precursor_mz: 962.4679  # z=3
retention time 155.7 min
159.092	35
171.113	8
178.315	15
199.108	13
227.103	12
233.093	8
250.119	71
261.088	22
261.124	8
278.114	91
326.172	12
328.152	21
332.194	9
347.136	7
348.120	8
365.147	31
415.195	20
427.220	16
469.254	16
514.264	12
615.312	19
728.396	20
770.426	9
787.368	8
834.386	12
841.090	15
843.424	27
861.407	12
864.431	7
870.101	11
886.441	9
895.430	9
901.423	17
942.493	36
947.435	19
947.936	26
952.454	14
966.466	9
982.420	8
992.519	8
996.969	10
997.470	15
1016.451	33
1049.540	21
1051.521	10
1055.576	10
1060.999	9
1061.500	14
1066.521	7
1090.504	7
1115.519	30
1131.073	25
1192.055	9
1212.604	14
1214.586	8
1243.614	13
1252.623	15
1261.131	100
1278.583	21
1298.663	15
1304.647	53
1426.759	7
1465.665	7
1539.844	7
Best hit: NYSPYYNTIDDLKDQIVDLTVGNN(-nh3)K (prob. 65%); else NYSPYYNTIDDLKDQIVDLTVGN(-nh3)NK (prob. 10%)
Positional isomers that this scan does not fully resolve.
Neutral mass: 2884.382 Da
Matched peaks, assuming the first:
415.195  y4
514.264  y5 +V
615.312  y6 +T
728.396  y7 +L
843.424  y8 +D
942.493  y9 +V
1055.576  y10 +I
1298.663  y12 +DQ
1426.759  y13 +K
1539.844  y14 +L
770.426  y14²⁺
992.519  y18²⁺
1049.540  y19²⁺ +N
1131.073  y20²⁺ +Y
1212.604  y21²⁺ +Y
1261.131  y22²⁺ +P
841.090  y22³⁺
1304.647  y23²⁺ +S
870.101  y23³⁺
278.114  b2 +NY
365.147  b3 +S
227.103  y2-NH3
1252.623  y22-NH3²⁺
261.088  b2-NH3
347.136  b3-H2O
348.120  b3-NH3
250.119  a2
261.124  int(PY)

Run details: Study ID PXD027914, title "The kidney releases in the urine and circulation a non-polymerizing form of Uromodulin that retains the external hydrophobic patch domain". The biological material was derived from Homo sapiens. Sample conditions: method: Orbitrap Fusion Lumos, trypsin digest, EThcD. The proteins underwent trypsin digestion. Fragmentation = HCD.